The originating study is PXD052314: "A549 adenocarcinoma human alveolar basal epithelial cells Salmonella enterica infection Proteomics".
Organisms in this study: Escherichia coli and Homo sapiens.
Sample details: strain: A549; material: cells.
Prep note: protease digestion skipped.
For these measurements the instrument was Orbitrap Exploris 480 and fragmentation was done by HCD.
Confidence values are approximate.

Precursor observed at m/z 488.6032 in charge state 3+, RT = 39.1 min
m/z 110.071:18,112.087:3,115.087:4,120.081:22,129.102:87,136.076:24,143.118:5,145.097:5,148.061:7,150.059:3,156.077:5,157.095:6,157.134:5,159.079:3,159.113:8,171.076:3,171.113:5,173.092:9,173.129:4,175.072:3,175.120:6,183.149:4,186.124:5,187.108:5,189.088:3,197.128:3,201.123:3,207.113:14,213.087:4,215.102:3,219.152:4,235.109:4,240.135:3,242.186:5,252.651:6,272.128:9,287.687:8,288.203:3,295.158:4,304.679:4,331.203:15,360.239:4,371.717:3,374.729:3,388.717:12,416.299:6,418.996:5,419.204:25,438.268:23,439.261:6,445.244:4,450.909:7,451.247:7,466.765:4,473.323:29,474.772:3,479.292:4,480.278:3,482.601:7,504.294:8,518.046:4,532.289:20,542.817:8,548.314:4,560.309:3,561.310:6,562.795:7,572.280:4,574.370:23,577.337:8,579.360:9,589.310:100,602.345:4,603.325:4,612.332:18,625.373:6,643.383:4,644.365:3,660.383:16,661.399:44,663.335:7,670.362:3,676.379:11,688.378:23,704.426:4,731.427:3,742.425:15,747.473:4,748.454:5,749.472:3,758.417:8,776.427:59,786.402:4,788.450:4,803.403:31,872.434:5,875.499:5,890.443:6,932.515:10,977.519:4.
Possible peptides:
* RDFIGVDSTGKRL (prob. 99%)
Mass error: -1.0 ppm; Bond coverage: 9 of 12; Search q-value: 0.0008; Observed mass: 1462.788 Da; Order not fixed by the main ion series: R1-F3, R12-L13
Matched peaks: 288.203 is y2, 416.299 is y3, 473.323 is y4, 574.370 is y5, 287.687 is y5^2, 661.399 is y6, 331.203 is y6^2, 776.427 is y7, 388.717 is y7^2, 875.499 is y8, 932.515 is y9, 466.765 is y9^2, 419.204 is b3, 532.289 is b4, 589.310 is b5, 295.158 is b5^2, 688.378 is b6, 803.403 is b7, 890.443 is b8, 643.383 is y6-H2O, 644.365 is y6-NH3, 758.417 is y7-H2O, 572.280 is b5-NH3, 670.362 is b6-H2O, 872.434 is b8-H2O, 504.294 is a4, 660.383 is a6, 482.601 is prec-H2O^3, 129.102 is internal GV-CO, 143.118 is internal IG-CO, 157.095 is internal GV, 171.076 is internal ST-H2O, 171.113 is internal IG, 186.124 is internal GK, 187.108 is internal VD-CO, 189.088 is internal ST, 215.102 is internal VD, 112.087 is imm. R-NH3, 120.081 is imm. F